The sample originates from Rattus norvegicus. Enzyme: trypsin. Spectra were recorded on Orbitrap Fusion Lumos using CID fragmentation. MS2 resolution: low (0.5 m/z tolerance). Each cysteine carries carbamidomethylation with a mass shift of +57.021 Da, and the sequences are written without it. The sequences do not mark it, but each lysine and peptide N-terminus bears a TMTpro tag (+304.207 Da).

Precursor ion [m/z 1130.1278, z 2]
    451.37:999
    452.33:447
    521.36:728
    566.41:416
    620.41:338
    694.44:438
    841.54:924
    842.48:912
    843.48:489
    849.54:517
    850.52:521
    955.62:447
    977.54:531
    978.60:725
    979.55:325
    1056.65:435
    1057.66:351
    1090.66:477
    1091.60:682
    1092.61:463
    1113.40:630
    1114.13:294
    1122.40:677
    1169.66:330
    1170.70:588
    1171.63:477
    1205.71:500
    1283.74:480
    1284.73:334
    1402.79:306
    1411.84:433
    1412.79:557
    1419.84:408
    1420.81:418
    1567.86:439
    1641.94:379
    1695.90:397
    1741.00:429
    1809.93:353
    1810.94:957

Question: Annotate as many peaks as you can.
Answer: {"y1": 451.37, "b2": 521.36, "y2": 566.41, "b3": 620.41, "y3": 694.44, "y4": 841.54, "b5": 849.54, "b6": 977.54, "b7": 1090.66, "y7": 1169.66}

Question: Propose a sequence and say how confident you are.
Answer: TDVTQQLNTLFQDK - 0.99

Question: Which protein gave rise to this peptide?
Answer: Apolipoprotein A-IV (Apoa4, P02651), residues 52 to 65.

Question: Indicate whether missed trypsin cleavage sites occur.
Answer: The peptide contains none.